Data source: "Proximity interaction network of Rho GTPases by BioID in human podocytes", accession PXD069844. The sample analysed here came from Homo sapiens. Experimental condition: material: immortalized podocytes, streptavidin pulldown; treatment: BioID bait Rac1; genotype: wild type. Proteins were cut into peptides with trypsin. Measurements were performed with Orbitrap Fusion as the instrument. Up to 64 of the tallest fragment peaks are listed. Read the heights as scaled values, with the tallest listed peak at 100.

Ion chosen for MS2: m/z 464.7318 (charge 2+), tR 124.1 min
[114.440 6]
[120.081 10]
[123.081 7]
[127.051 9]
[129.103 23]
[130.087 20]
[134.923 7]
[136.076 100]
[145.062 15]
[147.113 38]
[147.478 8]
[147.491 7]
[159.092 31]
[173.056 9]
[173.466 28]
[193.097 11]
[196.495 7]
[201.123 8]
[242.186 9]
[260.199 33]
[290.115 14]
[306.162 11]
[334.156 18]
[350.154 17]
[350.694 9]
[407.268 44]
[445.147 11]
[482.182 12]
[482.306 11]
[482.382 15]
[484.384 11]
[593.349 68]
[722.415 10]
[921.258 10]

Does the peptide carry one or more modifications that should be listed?
No, none.

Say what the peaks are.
[(147.113, "y(1)"), (260.199, "y(2)"), (407.268, "y(3)"), (593.349, "y(4)"), (173.056, "b(2)"), (129.103, "y(1)-H2O"), (130.087, "y(1)-NH3"), (242.186, "y(2)-H2O"), (145.062, "a(2)"), (306.162, "int. WF-CO"), (334.156, "int. WF"), (350.154, "int. YW"), (120.081, "imm(F)"), (136.076, "imm(Y)"), (159.092, "imm(W)")]

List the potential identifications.
DGYWFLK
Conf.: confident, 99%

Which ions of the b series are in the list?
b2.

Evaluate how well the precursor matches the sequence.
Error 0.0 ppm vs. calculated m/z 464.7318.